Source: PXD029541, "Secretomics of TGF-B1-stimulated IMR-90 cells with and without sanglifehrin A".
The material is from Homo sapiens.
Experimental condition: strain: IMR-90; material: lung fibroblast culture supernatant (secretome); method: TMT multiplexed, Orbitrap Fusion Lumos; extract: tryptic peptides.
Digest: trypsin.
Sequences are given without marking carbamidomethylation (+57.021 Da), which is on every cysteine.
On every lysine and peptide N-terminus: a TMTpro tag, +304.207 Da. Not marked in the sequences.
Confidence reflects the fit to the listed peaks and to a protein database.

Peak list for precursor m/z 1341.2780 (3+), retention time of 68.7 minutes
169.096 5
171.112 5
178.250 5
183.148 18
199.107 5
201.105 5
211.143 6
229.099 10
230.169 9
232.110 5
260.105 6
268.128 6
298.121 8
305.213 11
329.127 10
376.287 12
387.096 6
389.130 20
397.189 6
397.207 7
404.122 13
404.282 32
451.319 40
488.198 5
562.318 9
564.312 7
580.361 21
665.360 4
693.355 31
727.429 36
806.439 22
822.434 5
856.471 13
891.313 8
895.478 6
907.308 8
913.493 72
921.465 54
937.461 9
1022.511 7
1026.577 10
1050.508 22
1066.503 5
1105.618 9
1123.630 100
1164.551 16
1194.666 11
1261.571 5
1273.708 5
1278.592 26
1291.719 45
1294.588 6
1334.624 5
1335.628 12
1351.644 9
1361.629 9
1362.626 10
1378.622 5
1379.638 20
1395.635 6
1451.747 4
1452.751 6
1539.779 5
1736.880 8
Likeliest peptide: VCELDENNTPM[Oxidation]CVCQDPTSCPAPIGEFEK, probability 99%
PTMs: oxidation on M11; Chemical formula: C155[13C]14H267N39[15N]4O59S5; Calculated monoisotopic mass: 4020.8169 Da; Precursor mass error: -1.2 ppm; Bonds covered: 20 of 28; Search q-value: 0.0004; Protein: SPARC (SPARC, P09486); Neutral mass: 4020.812 Da; Order taken from the database: P10-D16, P17-S19
Peaks accounted for:
mz,ion
1123.630,y7
913.493,y5
921.465,b5
1291.719,y9
451.319,y1
727.429,y3
404.282,b1
693.355,b3
1278.592,b8
806.439,b4
1050.508,b6
580.361,y2
1379.638,b9
183.148,internal-PI-CO
1164.551,b7
856.471,y4
404.122,internal-CQD
376.287,a1
1194.666,y8
305.213,tag ion
1362.626,b9-H2O iso1
1026.577,y6
329.127,internal-CPA
562.318,y7++
1105.618,y7-H2O
1361.629,b9-H2O
1351.644,a9
1736.880,y13
564.312,b2
397.207,internal-PIGE
1022.511,a6
895.478,y5-H2O
1452.751,y10 iso1
211.143,internal-PI
260.105,internal-CV
232.110,internal-CV-CO
1261.571,b8-NH3
169.096,internal-PA
199.107,internal-TP
1273.708,y9-H2O
171.112,internal-IG
1451.747,y10
665.360,a3